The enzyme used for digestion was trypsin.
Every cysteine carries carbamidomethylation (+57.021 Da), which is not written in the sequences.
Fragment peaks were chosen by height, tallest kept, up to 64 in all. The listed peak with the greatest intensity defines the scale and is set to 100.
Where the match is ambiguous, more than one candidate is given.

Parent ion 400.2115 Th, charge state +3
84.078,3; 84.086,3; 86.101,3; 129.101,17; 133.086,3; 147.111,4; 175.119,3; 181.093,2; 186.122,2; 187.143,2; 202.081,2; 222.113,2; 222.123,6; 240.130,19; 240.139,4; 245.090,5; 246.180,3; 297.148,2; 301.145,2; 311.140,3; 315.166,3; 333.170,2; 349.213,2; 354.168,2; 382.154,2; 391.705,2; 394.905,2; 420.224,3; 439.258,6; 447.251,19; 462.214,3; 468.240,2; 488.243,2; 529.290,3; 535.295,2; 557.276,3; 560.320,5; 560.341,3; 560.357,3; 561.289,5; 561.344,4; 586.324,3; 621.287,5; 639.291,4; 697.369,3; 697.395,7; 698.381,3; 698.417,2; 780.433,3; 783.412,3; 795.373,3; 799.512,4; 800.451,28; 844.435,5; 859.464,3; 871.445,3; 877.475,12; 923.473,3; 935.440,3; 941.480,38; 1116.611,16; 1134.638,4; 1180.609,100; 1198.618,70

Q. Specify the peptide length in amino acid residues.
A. Its length is 10 residues.

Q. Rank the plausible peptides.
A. EKPM(+15.99)HISNVK (99%)

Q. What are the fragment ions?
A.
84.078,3 unassigned; 84.086,3 unassigned; 86.101,3 unassigned; 129.101,17 y1-H2O; 133.086,3 unassigned; 147.111,4 y1; 175.119,3 unassigned; 181.093,2 unassigned; 186.122,2 unassigned; 187.143,2 unassigned; 202.081,2 unassigned; 222.113,2 unassigned; 222.123,6 unassigned; 240.130,19 b2-H2O; 240.139,4 unassigned; 245.090,5 unassigned; 246.180,3 y2; 297.148,2 unassigned; 301.145,2 unassigned; 311.140,3 b5-H2O 2+; 315.166,3 ISN internal; 333.170,2 unassigned; 349.213,2 unassigned; 354.168,2 unassigned; 382.154,2 PM(+15.99)H internal; 391.705,2 unassigned; 394.905,2 unassigned; 420.224,3 unassigned; 439.258,6 unassigned; 447.251,19 y4; 462.214,3 unassigned; 468.240,2 unassigned; 488.243,2 unassigned; 529.290,3 unassigned; 535.295,2 y9 2+; 557.276,3 unassigned; 560.320,5 unassigned; 560.341,3 y5; 560.357,3 unassigned; 561.289,5 unassigned; 561.344,4 unassigned; 586.324,3 unassigned; 621.287,5 b5-H2O; 639.291,4 b5; 697.369,3 unassigned; 697.395,7 y6; 698.381,3 unassigned; 698.417,2 unassigned; 780.433,3 y7-CH4SO; 783.412,3 unassigned; 795.373,3 unassigned; 799.512,4 unassigned; 800.451,28 unassigned; 844.435,5 y7; 859.464,3 unassigned; 871.445,3 unassigned; 877.475,12 unassigned; 923.473,3 y8-H2O; 935.440,3 b8-H2O; 941.480,38 y8; 1116.611,16 unassigned; 1134.638,4 unassigned; 1180.609,100 unassigned; 1198.618,70 prec

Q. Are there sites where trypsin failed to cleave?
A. No, none.

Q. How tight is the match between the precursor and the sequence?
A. Calculated m/z 400.2131 implies an error of -4.1 ppm.

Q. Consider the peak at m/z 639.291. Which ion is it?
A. m/z 639.291 corresponds to b5, i.e. the first 5 residues (EKPMH), charge 1+.

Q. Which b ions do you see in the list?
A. b5.